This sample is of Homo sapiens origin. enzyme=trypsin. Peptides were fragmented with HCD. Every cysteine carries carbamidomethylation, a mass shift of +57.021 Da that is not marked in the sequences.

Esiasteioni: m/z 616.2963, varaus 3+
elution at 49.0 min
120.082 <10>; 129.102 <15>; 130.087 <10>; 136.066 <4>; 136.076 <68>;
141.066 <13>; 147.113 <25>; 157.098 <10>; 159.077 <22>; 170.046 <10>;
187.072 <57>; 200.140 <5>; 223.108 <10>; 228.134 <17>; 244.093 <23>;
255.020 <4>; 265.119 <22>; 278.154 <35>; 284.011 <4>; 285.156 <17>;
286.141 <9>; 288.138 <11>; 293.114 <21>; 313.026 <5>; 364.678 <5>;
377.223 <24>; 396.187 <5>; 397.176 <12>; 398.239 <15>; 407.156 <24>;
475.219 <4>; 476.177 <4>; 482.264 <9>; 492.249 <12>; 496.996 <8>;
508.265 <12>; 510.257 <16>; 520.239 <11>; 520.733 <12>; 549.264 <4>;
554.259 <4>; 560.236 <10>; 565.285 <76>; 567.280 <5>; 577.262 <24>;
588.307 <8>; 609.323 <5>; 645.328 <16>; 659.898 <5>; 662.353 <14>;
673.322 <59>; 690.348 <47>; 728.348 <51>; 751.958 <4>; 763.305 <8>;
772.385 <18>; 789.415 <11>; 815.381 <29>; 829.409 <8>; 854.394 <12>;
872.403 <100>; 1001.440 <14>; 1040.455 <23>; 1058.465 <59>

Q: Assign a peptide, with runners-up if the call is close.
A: YENLGLVGEGSYGMVMK (almost certain)

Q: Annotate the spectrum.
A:
129.102 y(1)-H2O
130.087 y(1)-NH3
136.076 imm Y
147.113 y(1)
157.098 internal VG
159.077 internal GE-CO
187.072 internal GE
200.140 internal NL-CO
228.134 internal NL
244.093 internal EN
265.119 a(2)
278.154 y(2)
285.156 internal NLG
286.141 internal VGE
288.138 internal GMV
293.114 b(2)
364.678 y(6)^2
377.223 y(3)
398.239 internal NLGL
407.156 b(3)
492.249 a(4)
508.265 y(4)
520.239 b(4)
520.733 y(10)-H2O^2
549.264 a(5)
560.236 b(5)-NH3
565.285 y(5)
577.262 b(5)
662.353 a(6)
673.322 b(6)-NH3
690.348 b(6)
728.348 y(6)
772.385 b(7)-NH3
789.415 b(7)
815.381 y(7)
829.409 b(8)-NH3
854.394 y(8)-H2O
872.403 y(8)
1001.440 y(9)
1040.455 y(10)-H2O
1058.465 y(10)

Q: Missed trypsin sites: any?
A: Zero.